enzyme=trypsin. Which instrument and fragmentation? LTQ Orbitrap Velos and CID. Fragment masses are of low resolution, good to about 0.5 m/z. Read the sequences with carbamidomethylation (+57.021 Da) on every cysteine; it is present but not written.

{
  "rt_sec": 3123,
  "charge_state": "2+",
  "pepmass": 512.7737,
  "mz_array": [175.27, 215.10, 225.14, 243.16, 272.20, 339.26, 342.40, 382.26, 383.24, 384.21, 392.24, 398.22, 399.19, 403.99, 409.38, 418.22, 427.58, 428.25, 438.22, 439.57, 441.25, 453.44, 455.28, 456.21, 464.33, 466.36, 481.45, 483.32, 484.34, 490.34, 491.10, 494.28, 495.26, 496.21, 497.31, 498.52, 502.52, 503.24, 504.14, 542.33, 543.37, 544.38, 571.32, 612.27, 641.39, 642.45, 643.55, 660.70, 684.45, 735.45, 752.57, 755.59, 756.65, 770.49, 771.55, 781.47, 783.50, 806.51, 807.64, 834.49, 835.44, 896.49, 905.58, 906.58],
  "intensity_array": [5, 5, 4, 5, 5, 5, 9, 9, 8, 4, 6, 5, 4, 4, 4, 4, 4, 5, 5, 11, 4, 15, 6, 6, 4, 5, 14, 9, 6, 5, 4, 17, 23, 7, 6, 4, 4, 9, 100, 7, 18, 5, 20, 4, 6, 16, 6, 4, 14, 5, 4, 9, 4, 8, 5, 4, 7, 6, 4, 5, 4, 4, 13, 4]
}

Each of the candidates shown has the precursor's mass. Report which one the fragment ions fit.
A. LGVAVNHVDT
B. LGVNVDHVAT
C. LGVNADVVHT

LGVNVDHVAT, labeled B. b and y ions that find a matching peak: 7 for A, 12 for B and 8 for C.

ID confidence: 0.99
Matched peaks:
precursor-H2O^2: 504.14
b9^2: 453.44
b9: 905.58
b5: 483.32
y7: 755.59
y5: 542.33
a8: 806.51
y6: 641.39
b8: 834.49
b7: 735.45
b5-NH3: 466.36
b9 isotope: 906.58
b8 isotope: 835.44
y7 isotope: 756.65